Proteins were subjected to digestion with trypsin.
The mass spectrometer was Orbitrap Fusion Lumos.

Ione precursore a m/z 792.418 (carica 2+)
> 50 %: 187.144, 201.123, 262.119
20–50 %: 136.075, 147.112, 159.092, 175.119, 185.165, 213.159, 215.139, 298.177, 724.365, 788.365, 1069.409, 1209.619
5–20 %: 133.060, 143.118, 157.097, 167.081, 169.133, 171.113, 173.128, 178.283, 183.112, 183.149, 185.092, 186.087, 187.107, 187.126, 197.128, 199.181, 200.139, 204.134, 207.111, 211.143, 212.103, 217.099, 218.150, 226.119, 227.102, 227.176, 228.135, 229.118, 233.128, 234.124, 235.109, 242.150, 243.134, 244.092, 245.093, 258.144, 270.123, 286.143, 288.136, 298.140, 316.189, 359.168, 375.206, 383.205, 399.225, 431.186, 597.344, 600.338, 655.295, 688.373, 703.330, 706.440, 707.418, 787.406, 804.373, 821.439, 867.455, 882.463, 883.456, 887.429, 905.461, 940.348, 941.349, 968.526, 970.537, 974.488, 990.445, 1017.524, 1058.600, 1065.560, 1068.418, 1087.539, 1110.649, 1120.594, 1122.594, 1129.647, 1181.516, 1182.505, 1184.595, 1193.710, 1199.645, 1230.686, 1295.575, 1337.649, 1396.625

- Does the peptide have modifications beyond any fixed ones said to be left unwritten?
  None.

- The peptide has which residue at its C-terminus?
  K, lysine.

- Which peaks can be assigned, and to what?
  - 147.112: y1 +K
- 218.150: y2 +A
- 707.418: y6
- 821.439: y7 +N
- 968.526: y8 +F
- 1065.560: y9 +P
- 1122.594: y10 +G
- 1209.619: y11 +S
- 262.119: b2 +FN
- 375.206: b3 +I
- 200.139: y2-H2O
- 201.123: y2-NH3
- 245.093: b2-NH3
- 234.124: a2

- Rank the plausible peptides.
  * FNISGPFNTQFLAK - 99%